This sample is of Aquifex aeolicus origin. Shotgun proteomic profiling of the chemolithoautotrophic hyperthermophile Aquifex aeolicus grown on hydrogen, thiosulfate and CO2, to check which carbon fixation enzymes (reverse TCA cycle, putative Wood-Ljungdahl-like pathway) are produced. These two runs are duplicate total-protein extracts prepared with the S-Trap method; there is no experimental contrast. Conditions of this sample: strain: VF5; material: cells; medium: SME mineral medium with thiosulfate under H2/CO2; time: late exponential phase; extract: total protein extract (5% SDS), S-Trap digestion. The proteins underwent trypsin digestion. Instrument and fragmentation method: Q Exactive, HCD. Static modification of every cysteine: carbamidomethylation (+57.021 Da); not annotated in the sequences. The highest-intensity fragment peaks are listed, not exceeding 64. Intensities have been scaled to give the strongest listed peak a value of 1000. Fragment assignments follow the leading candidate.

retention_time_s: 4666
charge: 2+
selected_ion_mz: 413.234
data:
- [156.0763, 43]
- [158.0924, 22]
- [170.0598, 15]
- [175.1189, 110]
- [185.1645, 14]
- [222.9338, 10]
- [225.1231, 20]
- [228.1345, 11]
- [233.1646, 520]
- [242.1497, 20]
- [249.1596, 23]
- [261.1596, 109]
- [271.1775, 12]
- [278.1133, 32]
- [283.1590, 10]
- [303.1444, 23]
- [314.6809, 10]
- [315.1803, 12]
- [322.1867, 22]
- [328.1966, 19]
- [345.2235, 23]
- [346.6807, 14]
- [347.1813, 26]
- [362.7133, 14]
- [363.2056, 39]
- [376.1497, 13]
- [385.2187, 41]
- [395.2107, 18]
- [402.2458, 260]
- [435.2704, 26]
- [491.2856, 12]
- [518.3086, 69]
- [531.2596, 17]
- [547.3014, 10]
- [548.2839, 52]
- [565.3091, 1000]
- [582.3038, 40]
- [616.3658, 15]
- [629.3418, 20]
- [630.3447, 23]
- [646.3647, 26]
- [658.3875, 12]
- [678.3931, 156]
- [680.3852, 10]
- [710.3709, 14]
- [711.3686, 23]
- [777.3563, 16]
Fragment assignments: {"175.12": "y1 +R", "345.22": "y3 +GL", "402.25": "y4 +G", "565.31": "y5 +Y", "283.16": "y5++", "678.39": "y6 +L", "261.16": "b2 +FL", "158.09": "y1-NH3", "271.18": "y2-NH3", "328.20": "y3-NH3", "385.22": "y4-NH3", "548.28": "y5-NH3", "233.16": "a2", "228.13": "int. GGL", "278.11": "int. YGG"}
Sequences that fit: {"FLYGGLR": "99%"}
PTMs: none
Elemental formula: C40H60N10O9
Share of listed intensity explained: 78%
Backbone bonds with an ion: 5 of 6
Protein: Small ribosomal subunit protein uS4 (rpsD, O66484)
Position in protein: 64-70
Precursor neutral mass: 824.453 Da
Stretches of unproven order: G5-L6